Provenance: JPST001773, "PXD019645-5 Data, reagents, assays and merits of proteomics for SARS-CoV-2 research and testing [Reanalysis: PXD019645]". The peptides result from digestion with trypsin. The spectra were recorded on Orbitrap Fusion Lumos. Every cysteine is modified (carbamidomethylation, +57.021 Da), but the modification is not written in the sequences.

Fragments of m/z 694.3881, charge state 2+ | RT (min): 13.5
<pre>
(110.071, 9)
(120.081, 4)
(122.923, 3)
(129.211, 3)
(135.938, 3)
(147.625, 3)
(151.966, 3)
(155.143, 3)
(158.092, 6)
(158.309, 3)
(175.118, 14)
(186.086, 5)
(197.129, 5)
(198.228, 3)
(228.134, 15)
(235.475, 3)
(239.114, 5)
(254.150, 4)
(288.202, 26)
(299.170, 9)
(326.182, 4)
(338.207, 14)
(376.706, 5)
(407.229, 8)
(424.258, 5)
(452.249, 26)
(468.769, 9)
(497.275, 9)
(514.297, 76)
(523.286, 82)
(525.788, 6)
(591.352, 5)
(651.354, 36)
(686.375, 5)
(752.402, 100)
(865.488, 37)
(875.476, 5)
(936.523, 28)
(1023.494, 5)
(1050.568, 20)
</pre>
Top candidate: [-17.0265]-QLLNAITHPEIR
Match confidence: 99%
Modified residues: cyclisation to pyroglutamate on the N-terminus | Molecular formula: C62H102N18O18 | Theoretical neutral mass: 1386.7619 Da | Mass error: -0.2 ppm | Explained intensity: 89% | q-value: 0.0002 | Precursor neutral mass: 1386.762 Da | Stretches of unproven order: Q1-L3, P9-E10
Ion assignments: y6 at 752.40 | b5 at 523.29 | y4 at 514.30 | y7 at 865.49 | y5 at 651.35 | y8 at 936.52 | b4 at 452.25 | y2 at 288.20 | y9 at 1050.57 | int LN at 228.13 | b3 at 338.21 | y1 at 175.12 | y4-17 at 497.28 | y8(2+) at 468.77 | int LNA at 299.17 | Imm-H at 110.07 | y9(2+) at 525.79 | y1-17 at 158.09 | int NA at 186.09 | int TH at 239.11 | y6(2+) at 376.71 | a2 at 197.13 | a4 at 424.26